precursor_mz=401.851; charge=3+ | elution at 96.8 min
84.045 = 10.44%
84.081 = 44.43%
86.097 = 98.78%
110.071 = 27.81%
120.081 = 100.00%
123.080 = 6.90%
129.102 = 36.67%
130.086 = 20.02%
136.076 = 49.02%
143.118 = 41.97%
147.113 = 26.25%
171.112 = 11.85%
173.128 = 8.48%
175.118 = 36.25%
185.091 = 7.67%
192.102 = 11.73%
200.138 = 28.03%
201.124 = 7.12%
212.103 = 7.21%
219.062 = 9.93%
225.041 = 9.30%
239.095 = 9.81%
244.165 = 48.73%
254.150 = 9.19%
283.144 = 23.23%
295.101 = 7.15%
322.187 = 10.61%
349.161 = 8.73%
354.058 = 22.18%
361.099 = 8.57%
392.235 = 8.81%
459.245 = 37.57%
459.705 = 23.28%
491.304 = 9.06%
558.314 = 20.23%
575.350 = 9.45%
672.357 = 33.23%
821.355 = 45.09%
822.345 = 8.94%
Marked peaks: y1 +R = 175.118; y2 +F = 322.187; y3 +H = 459.245; y4 +V = 558.314; y5 +N = 672.357; y6 +C[+45.9877] = 821.355; y7++ +P = 459.705; b2 +VA = 171.112; a2 = 143.118; int PC[+45.9877]N = 361.099; immonium H = 110.071; immonium F = 120.081
Suggested sequence: VADPC[+45.9877]NVHFR
Probability: 0.99
Other candidates: none close
Formula: C51H78N16O14S2 | Theoretical neutral mass: 1202.5325 Da | Intensity explained: 42% | From protein: Phosphatidylinositol N-acetylglucosaminyltransferase subunit GPI1 (GPI1, P53306)

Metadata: The sample material stems from Saccharomyces cerevisiae. Recorded for this sample: material: whole cell lysate, affinity pulldown eluate; medium: YPD; time: mid-exponential phase. The proteins were cleaved with trypsin. The measurements were made on Q Exactive.